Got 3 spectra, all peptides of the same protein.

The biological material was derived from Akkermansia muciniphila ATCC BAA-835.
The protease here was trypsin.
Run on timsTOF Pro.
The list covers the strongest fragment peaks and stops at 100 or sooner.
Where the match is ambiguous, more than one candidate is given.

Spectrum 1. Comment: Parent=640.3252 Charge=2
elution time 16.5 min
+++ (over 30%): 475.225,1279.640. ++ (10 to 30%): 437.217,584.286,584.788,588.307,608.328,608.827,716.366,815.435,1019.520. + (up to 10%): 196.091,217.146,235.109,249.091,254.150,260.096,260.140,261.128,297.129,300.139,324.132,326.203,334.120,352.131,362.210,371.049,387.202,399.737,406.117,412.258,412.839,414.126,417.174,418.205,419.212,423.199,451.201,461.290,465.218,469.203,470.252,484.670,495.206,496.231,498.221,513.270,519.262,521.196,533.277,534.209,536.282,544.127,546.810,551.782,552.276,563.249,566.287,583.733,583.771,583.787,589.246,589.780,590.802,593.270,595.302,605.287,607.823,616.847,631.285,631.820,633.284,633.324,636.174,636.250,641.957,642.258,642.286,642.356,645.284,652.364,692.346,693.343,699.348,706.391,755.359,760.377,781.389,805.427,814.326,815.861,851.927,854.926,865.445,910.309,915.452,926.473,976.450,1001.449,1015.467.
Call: IM(ox)GFVQLGGGER (0.99)
Annotation: 1279.640 (parent), 475.225 (y5), 1019.520 (y10), 716.366 (y7), 815.435 (y8), 588.307 (y6), 584.788 (y11^2+ iso2), 608.328 (parent-64^2+), 584.286 (y11^2+ iso1), 583.787 (y11^2+), 451.201 (internal-M(ox)GFV), 465.218 (b4), 699.348 (y7-17), 692.346 (b6), 805.427 (b7), 631.820 (parent-17^2+), 254.150 (b3-64), 300.139 (b3-18), 418.205 (y4), 352.131 (internal-M(ox)GF), 551.782 (y11-64^2+), 261.128 (b2)

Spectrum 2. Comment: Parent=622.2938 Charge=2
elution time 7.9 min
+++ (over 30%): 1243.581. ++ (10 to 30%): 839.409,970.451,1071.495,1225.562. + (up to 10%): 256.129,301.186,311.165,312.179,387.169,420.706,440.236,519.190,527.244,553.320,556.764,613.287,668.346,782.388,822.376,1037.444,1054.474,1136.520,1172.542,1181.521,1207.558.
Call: ATTMGNDLQHR (0.99)
Annotation: 1243.581 (parent), 839.409 (y7), 1071.495 (y9), 970.451 (y8), 1172.542 (y10), 782.388 (y6), 553.320 (y4), 613.287 (parent-18^2+), 668.346 (y5), 440.236 (y3), 1054.474 (y9-17), 256.129 (b3-18), 527.244 (y9-18^2+), 312.179 (y2), 822.376 (y7-17), 387.169 (b4-18)

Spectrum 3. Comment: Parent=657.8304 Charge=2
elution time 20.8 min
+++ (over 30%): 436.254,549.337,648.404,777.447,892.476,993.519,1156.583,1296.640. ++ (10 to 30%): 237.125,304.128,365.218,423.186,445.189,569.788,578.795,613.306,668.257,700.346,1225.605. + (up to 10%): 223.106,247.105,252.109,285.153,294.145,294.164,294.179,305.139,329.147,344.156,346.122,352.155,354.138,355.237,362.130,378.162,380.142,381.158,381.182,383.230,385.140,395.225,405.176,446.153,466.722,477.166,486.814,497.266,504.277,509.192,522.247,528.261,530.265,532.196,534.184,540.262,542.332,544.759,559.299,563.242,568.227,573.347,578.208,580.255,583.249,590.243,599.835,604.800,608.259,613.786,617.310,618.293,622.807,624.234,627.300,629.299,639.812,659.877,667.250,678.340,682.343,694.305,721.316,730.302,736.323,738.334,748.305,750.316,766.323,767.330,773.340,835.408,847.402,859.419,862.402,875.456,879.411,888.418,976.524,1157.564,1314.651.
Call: ASYTDEVLAAFK (0.99)
Annotation: 993.519 (y9), 892.476 (y8), 549.337 (y5), 1156.583 (y10), 436.254 (y4), 648.404 (y6), 777.447 (y7), 1225.605 (y11-18), 578.795 (y10^2+), 365.218 (y3), 569.788 (y10-18^2+), 304.128 (b3-18), 423.186 (b4), 445.189 (internal-TDEV), 613.306 (y11-18^2+), 294.179 (y2), 1314.651 (parent), 879.411 (b8), 405.176 (b4-18), 497.266 (y9^2+), 380.142 (internal-YTD), 748.305 (b7-18), 667.250 (b6), 346.122 (internal-TDE), 294.145 (a3), 875.456 (y8-17), 766.323 (b7)

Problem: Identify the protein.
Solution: Thiol:disulfide interchange protein-like protein (Amuc_0343, B2UMX6).

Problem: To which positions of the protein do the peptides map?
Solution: IMGFVQLGGGER (359-370), ATTMGNDLQHR (464-474), ASYTDEVLAAFK (701-712).

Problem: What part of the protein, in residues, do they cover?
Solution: 35 of its 776 residues (5%).